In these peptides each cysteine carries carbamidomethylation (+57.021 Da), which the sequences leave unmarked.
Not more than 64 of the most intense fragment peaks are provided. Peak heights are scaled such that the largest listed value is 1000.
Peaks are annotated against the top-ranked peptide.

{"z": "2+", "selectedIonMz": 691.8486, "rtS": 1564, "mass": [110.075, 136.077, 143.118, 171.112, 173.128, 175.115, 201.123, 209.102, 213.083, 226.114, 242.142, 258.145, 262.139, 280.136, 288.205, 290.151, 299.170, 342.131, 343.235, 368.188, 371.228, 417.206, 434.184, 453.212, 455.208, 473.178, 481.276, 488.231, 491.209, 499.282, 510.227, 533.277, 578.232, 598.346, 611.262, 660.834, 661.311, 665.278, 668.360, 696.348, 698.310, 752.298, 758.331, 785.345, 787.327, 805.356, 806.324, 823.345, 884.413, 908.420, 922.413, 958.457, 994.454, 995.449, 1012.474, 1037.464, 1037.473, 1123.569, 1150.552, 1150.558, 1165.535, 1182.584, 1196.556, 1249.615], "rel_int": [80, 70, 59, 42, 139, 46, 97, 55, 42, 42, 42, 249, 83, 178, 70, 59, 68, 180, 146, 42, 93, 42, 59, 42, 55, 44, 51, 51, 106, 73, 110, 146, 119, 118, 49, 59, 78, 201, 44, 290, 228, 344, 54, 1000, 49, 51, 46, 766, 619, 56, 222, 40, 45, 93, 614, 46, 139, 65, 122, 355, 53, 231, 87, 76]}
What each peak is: y2 at 290.151, y3 at 453.212, y4 at 510.227, y6 at 698.310, y7 at 785.345, y8 at 884.413, y9 at 1012.474, y11 at 1182.584, b2 at 201.123, b3 at 258.145, b4 at 371.228, b5 at 499.282, b6 at 598.346, y9-H2O at 994.454, y9-NH3 at 995.449, y11-NH3 at 1165.535, b5-H2O at 481.276, b7-NH3 at 668.360, a2 at 173.128, a4 at 343.235, internal LG-CO at 143.118, internal LG at 171.112, internal GLQ at 299.170, immonium Y at 136.077
Peptide: SLGLQVSSTGYDR (confidence 0.99)
PTMs: none
Chemical formula: C58H95N17O22
Error: -0.8 ppm
Intensity explained: 48%
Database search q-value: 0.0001
Observed mass: 1381.683 Da
Further peaks fit a co-eluting peptide: AHAPGVYPDELVASSSGGDDK, 3+, precursor 691.33. Ions: b2 at 209.102, y2 at 262.139, y5 at 491.209, b7 at 696.348, y9 at 823.345, b9 at 908.420, y10 at 922.413, b10 at 1037.464, b11 at 1150.552, b12 at 1249.615

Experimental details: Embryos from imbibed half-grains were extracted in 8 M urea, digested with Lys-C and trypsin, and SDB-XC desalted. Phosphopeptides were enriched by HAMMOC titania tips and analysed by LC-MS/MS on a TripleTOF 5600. Sample conditions: organism: Hordeum vulgare; strain: Golden Promise; material: embryo; extract: phosphopeptide enrichment (HAMMOC, titania). Proteins were proteolysed with trypsin. Data were collected on TripleTOF 5600.